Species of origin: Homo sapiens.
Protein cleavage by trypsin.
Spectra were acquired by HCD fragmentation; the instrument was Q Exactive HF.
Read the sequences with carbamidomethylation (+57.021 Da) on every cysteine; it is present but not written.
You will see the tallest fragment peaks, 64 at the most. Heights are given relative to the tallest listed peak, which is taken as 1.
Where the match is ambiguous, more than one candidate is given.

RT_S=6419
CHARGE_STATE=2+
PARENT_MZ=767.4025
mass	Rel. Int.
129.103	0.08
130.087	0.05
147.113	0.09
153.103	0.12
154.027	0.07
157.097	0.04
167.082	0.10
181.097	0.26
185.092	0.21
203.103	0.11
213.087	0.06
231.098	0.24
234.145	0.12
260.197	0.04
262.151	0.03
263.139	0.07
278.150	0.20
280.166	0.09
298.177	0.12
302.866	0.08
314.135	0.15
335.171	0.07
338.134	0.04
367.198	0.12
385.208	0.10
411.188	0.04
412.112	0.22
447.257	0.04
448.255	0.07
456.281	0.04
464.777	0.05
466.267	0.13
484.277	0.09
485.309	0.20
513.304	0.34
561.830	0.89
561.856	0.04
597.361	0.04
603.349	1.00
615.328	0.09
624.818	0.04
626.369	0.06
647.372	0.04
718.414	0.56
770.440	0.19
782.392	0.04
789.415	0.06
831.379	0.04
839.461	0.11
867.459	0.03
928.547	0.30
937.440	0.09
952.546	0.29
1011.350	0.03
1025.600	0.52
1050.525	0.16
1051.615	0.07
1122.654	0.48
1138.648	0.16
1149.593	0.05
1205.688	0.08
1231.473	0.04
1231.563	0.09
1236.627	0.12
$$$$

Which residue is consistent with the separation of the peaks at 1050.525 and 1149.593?
The separation is 99.068, consistent with valine (V) at residue mass 99.068.

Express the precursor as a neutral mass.
Neutral mass: 1532.790 Da; formula: (m/z − 1.00728) × 2.

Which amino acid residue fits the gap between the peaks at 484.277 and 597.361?
The match is leucine or isoleucine (L/I): gap 113.084, residue mass 113.084.

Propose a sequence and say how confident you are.
1. PSISVIS[Phospho]PTSPGALK [very high, 99%]

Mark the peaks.
ion	m/z
y1-H2O+	129.103
y1-NH3+	130.087
y1+	147.113
a2+	157.097
b2-H2O+	167.082
b2+	185.092
y2+	260.197
b3-H2O+	280.166
b3+	298.177
b4-H2O+	367.198
b4+	385.208
a5+	456.281
b5-H2O+	466.267
b5+	484.277
y5+	485.309
b6+	597.361
y13-H3PO4++	626.369
precursor-H3PO4++	718.414
y8+	770.440
y9-H3PO4+	839.461
y9+	937.440
y10-H3PO4+	952.546
y10+	1050.525
y11-H3PO4+	1051.615
y12-H3PO4+	1138.648
y11+	1149.593
y12+	1236.627

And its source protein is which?
Regulating synaptic membrane exocytosis protein 1 (RIMS1, Q86UR5), residues 722 to 736.

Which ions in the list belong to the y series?
y1, y2, y5, y8, y9, y10, y11 and y12.